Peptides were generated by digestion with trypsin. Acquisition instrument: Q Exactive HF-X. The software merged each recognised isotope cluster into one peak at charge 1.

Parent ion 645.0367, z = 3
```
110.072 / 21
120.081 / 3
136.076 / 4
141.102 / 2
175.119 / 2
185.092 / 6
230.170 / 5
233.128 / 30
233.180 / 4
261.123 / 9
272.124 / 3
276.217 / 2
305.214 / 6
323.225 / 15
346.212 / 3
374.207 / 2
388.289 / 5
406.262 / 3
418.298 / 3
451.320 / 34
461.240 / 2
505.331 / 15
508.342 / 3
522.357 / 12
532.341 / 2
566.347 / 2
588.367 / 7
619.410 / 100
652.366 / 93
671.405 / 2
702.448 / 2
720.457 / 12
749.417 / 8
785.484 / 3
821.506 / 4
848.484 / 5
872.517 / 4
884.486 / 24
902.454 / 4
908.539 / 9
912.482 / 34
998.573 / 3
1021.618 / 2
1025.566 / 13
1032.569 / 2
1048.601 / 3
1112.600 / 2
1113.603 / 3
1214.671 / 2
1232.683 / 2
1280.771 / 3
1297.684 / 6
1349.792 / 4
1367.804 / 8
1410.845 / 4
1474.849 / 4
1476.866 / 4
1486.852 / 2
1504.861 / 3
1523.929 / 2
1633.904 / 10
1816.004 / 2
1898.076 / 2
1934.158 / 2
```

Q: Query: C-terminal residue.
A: Lysine [K].

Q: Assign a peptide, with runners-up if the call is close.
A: (tmtpro)-TVM(ox)PYISTTPAK(tmtpro)
Probability correct: 99%

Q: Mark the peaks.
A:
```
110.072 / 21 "n/a"
120.081 / 3 "n/a"
136.076 / 4 "immonium Y"
141.102 / 2 "n/a"
175.119 / 2 "n/a"
185.092 / 6 "n/a"
230.170 / 5 "n/a"
233.128 / 30 "internal-PY-CO"
233.180 / 4 "n/a"
261.123 / 9 "internal-PY"
272.124 / 3 "n/a"
276.217 / 2 "n/a"
305.214 / 6 "cleaved tag"
323.225 / 15 "n/a"
346.212 / 3 "n/a"
374.207 / 2 "internal-PYI"
388.289 / 5 "n/a"
406.262 / 3 "b1"
418.298 / 3 "n/a"
451.320 / 34 "y1"
461.240 / 2 "internal-PYIS"
505.331 / 15 "b2"
508.342 / 3 "n/a"
522.357 / 12 "y2"
532.341 / 2 "n/a"
566.347 / 2 "n/a"
588.367 / 7 "b3-CH4SO"
619.410 / 100 "y3"
652.366 / 93 "b3"
671.405 / 2 "n/a"
702.448 / 2 "y4-H2O"
720.457 / 12 "y4"
749.417 / 8 "b4"
785.484 / 3 "n/a"
821.506 / 4 "y5"
848.484 / 5 "b5-CH4SO"
872.517 / 4 "n/a"
884.486 / 24 "a5"
902.454 / 4 "n/a"
908.539 / 9 "y6"
912.482 / 34 "b5"
998.573 / 3 "n/a"
1021.618 / 2 "y7"
1025.566 / 13 "b6"
1032.569 / 2 "n/a"
1048.601 / 3 "b7-CH4SO"
1112.600 / 2 "b7"
1113.603 / 3 "n/a"
1214.671 / 2 "n/a"
1232.683 / 2 "n/a"
1280.771 / 3 "n/a"
1297.684 / 6 "n/a"
1349.792 / 4 "n/a"
1367.804 / 8 "n/a"
1410.845 / 4 "n/a"
1474.849 / 4 "n/a"
1476.866 / 4 "n/a"
1486.852 / 2 "n/a"
1504.861 / 3 "n/a"
1523.929 / 2 "n/a"
1633.904 / 10 "n/a"
1816.004 / 2 "n/a"
1898.076 / 2 "n/a"
1934.158 / 2 "n/a"
```

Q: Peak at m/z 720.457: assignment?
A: m/z 720.457 represents y4, namely the last 4 residues (TPAK), charge 1+.

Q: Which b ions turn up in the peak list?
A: b1, b2, b3, b4, b5, b6 and b7.

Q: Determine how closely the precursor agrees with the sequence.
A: Calculated m/z 645.0369 implies an error of -0.2 ppm.